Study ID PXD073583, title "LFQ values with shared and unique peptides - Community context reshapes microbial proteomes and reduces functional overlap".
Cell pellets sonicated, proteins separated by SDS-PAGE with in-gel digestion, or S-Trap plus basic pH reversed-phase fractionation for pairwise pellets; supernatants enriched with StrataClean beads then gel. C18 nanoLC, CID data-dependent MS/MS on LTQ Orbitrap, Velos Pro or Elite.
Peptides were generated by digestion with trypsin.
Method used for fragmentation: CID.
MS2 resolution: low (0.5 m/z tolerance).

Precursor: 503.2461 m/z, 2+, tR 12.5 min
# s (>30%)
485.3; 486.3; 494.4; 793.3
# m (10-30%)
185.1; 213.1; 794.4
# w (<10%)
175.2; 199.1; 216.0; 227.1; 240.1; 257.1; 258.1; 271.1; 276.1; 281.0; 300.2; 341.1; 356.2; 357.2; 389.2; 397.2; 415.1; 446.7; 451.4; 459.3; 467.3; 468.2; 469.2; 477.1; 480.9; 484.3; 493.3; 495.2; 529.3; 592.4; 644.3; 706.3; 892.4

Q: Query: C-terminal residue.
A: Lysine (K).

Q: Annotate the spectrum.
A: 477.1 [y4]; 706.3 [y6]; 793.3 [y7]; 892.4 [y8]; 213.1 [b2]; 300.2 [b3]; 529.3 [b5]; 644.3 [b6]; 258.1 [y2-NH3]; 185.1 [a2]; 494.4 [prec-H2O 2+]; 794.4 [y7 isotope]

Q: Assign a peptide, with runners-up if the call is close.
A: IVSNDDSQK, 99%

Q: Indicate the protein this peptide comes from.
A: Transcription termination factor Rho (rho, A0A1M5X2S2, Butyrivibrio fibrisolvens), residues 73 to 81.